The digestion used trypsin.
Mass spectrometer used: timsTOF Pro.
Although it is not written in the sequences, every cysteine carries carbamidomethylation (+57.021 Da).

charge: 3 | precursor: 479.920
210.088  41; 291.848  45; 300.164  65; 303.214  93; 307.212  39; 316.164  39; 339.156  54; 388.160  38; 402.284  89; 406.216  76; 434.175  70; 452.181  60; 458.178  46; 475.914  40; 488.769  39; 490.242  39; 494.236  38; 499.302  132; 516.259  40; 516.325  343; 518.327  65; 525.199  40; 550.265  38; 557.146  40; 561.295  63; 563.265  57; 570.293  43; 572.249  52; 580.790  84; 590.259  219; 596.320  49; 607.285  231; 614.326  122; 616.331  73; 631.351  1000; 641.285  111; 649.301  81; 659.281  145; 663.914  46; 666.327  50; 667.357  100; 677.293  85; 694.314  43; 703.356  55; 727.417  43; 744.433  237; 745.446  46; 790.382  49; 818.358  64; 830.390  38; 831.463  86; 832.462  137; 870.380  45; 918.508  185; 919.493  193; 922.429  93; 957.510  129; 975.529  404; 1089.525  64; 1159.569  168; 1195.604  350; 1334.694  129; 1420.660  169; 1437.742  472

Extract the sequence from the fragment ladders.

A neutral mass of 1436.738 Da follows from the precursor at m/z 479.920 with charge 3+.

The y ladder begins at 19.018 (water plus a proton) and is read from the C-terminus:
y2 303.214: +284.196 = possibly K + R (order not shown)
y3 402.284: +99.070 = V
y4 516.325: +114.041 = N
y5 631.351: +115.026 = D
y6 744.433: +113.082 = L/I
y7 831.463: +87.030 = S
y8 918.508: +87.045 = S
y9 975.529: +57.021 = G
y11 1195.604: +220.075 = possibly G + Y (order not shown)
What remains between the final y ion and the whole peptide (MH+)? 242.14 = possibly E + L/I, or K + N (order not shown)

The b series goes from the N-terminus, and its starting value is a proton (1.007):
b ion 300.164: +299.157 = possibly L/I + W (order not shown)
b ion 607.285: +307.121 = a stretch of undetermined residues
b ion 694.314: +87.029 = S
b ion 922.429: +228.115 = possibly D + L/I, or E + V (order not shown)

Between the cleavages of b 300.164 and y 1195.604, by the precursor mass: 57.02 = G
Between the cleavages of b 300.164 and y 975.529, by the precursor mass: 163.06 = Y

So far the sequence reads <gap 242.14>GYGSSLDNV<gap 284.196>, with masses in place of the unread parts. L = Leu or Ile.

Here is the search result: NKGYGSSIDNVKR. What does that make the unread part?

242.14 Da is NK, whose residues add up to 242.138.
284.196 Da is KR, whose residues add up to 284.196.
Whole peptide: calculated 1436.737 Da, measured 1436.738.

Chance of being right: 99%
Fragment assignments:
* 300.164 = b3
* 303.214 = y2
* 402.284 = y3
* 499.302 = y4-NH3
* 516.325 = y4
* 590.259 = b6-NH3
* 607.285 = b6
* 614.326 = y5-NH3
* 631.351 = y5
* 677.293 = b7-NH3
* 694.314 = b7
* 727.417 = y6-NH3
* 744.433 = y6
* 790.382 = b8-NH3
* 831.463 = y7
* 918.508 = y8
* 922.429 = b9
* 957.510 = y9-H2O
* 975.529 = y9
* 1195.604 = y11
* 1437.742 = parent